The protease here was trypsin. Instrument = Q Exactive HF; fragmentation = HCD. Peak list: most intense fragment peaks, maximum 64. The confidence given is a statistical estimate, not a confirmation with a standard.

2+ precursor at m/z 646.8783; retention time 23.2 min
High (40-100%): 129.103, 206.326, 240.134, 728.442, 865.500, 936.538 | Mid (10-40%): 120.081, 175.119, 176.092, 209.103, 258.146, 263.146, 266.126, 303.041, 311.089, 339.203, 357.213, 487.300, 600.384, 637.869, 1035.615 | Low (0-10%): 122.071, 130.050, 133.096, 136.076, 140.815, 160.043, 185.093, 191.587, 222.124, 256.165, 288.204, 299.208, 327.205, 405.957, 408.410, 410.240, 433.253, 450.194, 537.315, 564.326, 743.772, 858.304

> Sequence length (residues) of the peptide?
Its length is 11 residues.

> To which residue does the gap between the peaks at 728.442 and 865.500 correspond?
The observed gap, 137.058, agrees with the residue mass of histidine (H), 137.059.

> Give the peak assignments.
175.119 is y1; 209.103 is internal AH; 240.134 is b2-H2O; 258.146 is b2; 266.126 is internal HQ; 288.204 is y2; 299.208 is internal KVA; 339.203 is b3-H2O; 357.213 is b3; 410.240 is b4-H2O; 433.253 is y7(2+); 487.300 is y4; 600.384 is y5; 637.869 is prec-H2O(2+); 728.442 is y6; 865.500 is y7; 936.538 is y8; 1035.615 is y9

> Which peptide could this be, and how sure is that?
- EKVAHQLQALR, very strong, 99%

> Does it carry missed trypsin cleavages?
Yes: after K2 (1 in all).

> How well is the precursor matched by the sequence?
theoretical_mz=646.8753; error=+4.6 ppm.

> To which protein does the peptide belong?
Chromogranin-A (CHGA, P10645), residues 445 to 455.

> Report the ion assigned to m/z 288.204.
m/z 288.204 is labelled y2, which refers to the last 2 residues (LR), charge 1+.